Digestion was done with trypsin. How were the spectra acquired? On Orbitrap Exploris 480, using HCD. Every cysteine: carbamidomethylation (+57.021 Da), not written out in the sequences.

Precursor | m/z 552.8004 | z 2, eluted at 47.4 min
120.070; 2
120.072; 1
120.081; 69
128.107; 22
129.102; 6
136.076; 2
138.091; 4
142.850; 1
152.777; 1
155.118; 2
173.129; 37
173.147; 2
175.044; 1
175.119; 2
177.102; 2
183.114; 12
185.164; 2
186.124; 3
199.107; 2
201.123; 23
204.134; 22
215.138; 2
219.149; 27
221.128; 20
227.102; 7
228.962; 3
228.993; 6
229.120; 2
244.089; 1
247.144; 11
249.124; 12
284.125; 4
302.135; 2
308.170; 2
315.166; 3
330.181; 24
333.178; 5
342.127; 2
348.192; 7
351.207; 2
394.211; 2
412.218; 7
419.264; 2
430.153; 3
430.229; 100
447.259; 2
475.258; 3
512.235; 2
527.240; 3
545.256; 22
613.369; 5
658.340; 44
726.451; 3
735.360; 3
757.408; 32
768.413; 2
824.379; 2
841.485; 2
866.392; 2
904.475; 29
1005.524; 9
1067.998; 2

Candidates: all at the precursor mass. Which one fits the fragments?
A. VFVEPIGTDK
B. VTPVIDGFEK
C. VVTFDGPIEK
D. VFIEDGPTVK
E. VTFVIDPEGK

Option: E; peptide: VTFVIDPEGK. Matched fragment ions of the b and y series: 3 for A, 3 for B, 3 for C, 2 for D and 11 for E.

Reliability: 99%
Ion assignments: 430.229: y4; 120.081: F immonium; 658.340: y6; 173.129: a2; 757.408: y7; 904.475: y8; 219.149: FV-CO internal; 330.181: b3-H2O; 201.123: b2; 204.134: y2; 545.256: y5; 221.128: TF-CO internal; 249.124: TF internal; 183.114: b2-H2O; 247.144: FV internal; 1005.524: y9; 227.102: PE internal; 412.218: y4-H2O; 348.192: b3; 129.102: y1-H2O; 333.178: y3; 284.125: PEG internal; 527.240: y5-H2O; 315.166: y3-H2O; 186.124: y2-H2O; 475.258: FVID internal; 419.264: a4; 199.107: PE-CO internal; 342.127: DPE internal; 447.259: b4; 229.120: ID internal